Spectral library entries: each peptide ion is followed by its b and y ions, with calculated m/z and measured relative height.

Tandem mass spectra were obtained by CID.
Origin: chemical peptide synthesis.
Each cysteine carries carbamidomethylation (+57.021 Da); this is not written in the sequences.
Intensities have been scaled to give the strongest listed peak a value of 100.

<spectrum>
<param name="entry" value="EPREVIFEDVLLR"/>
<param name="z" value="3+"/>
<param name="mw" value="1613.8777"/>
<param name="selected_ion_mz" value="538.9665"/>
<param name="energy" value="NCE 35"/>
<mz>175.119 201.147 227.103 250.681 288.203 308.195 362.703 372.716 383.204 401.287 436.237 446.250 500.355 502.792 512.246 552.327 558.272 607.806 611.315 615.382 616.848 664.348 694.898 720.890 724.399 743.425 744.425 871.467 891.493 1000.510 1004.578</mz>
<i>11 1 4 1 62 3 11 13 4 100 20 77 59 18 5 5 13 47 9 92 28 33 4 27 24 1 56 5 44 1 3</i>
<assignment>"y1" "y3++" "b2" "y4++" "y2" "y5++" "b6++" "y6++" "b3" "y3" "b7++" "y7++" "y4" "y8++" "b4" "y9++" "b9++" "b10++" "b5" "y5" "y10++" "b11++" "y11++" "b12++" "b6" "y12++" "y6" "b7" "y7" "b8" "y8"</assignment>
</spectrum>

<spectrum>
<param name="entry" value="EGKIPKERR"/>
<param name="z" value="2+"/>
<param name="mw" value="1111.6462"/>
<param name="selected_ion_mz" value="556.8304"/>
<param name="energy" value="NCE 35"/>
<mz>175.119 315.166 327.203 331.220 343.209 391.724 399.751 428.250 460.263 463.798 492.309 525.303 588.358 653.398 685.410 782.441 798.494 938.542</mz>
<i>14 10 2 36 10 3 3 26 1 5 100 13 2 4 33 31 8 15</i>
<assignment>"y1" "b3" "b6++" "y2" "y5++" "b7++" "y6++" "b4" "y3" "y7++" "y8++" "b5" "y4" "b6" "y5" "b7" "y6" "b8"</assignment>
</spectrum>

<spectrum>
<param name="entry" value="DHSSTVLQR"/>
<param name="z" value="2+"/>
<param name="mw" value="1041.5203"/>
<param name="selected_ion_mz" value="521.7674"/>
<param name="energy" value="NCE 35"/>
<mz>253.093 303.178 340.125 416.262 427.157 464.254 515.330 616.378 627.273 703.410 790.442</mz>
<i>74 4 15 11 4 37 7 11 7 48 100</i>
<assignment>"b2" "y2" "b3" "y3" "b4" "y8++" "y4" "y5" "b6" "y6" "y7"</assignment>
</spectrum>

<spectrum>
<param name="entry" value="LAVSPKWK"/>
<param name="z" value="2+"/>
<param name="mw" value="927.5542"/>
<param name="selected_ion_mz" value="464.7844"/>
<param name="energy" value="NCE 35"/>
<mz>147.113 185.128 279.674 284.197 298.692 323.190 333.192 371.229 372.724 391.732 408.242 558.340 596.377 645.372 744.440 782.456 815.477</mz>
<i>7 41 3 11 1 5 7 10 74 4 51 44 12 78 100 15 13</i>
<assignment>"y1" "b2" "y4++" "b3" "b6++" "y5++" "y2" "b4" "y6++" "b7++" "y7++" "y4" "b6" "y5" "y6" "b7" "y7"</assignment>
</spectrum>

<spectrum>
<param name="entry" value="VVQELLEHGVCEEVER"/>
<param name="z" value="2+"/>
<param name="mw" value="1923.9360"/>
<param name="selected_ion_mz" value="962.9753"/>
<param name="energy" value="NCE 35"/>
<mz>304.162 327.203 403.230 456.245 503.272 532.273 552.806 557.751 569.329 622.272 661.315 678.814 682.413 735.356 761.864 799.878 811.456 821.346 863.907 875.919 913.441 920.414 948.515 977.436 1005.536 1104.605 1114.495 1243.537 1264.635 1356.621 1393.678 1469.705 1522.721 1598.748 1621.789 1726.807 1750.832</mz>
<i>1 2 7 7 1 10 1 3 10 3 7 3 10 13 1 7 14 31 10 2 9 29 32 94 13 15 100 62 4 39 6 10 9 5 5 2 11</i>
<assignment>"y2" "b3" "y3" "b4" "b9++" "y4" "b10++" "y9++" "b5" "y10++" "y5" "y11++" "b6" "y12++" "b13++" "y13++" "b7" "y6" "y14++" "b15++" "y15++" "y7" "b8" "y8" "b9" "b10" "y9" "y10" "b11" "y11" "b12" "y12" "b13" "y13" "b14" "y14" "b15"</assignment>
</spectrum>

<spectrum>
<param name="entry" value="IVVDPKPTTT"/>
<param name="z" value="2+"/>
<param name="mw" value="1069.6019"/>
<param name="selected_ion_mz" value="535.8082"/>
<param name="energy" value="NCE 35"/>
<mz>213.160 221.113 312.228 322.684 419.214 425.755 427.255 429.732 476.279 479.266 524.308 547.309 644.361 652.403 759.388 850.503 858.457 951.551 957.525</mz>
<i>38 2 10 7 7 2 27 11 12 4 3 2 65 5 29 6 100 12 2</i>
<assignment>"b2" "y2" "b3" "y6++" "y4" "b8++" "b4" "y8++" "b9++" "y9++" "b5" "y5" "y6" "b6" "y7" "b8" "y8" "b9" "y9"</assignment>
</spectrum>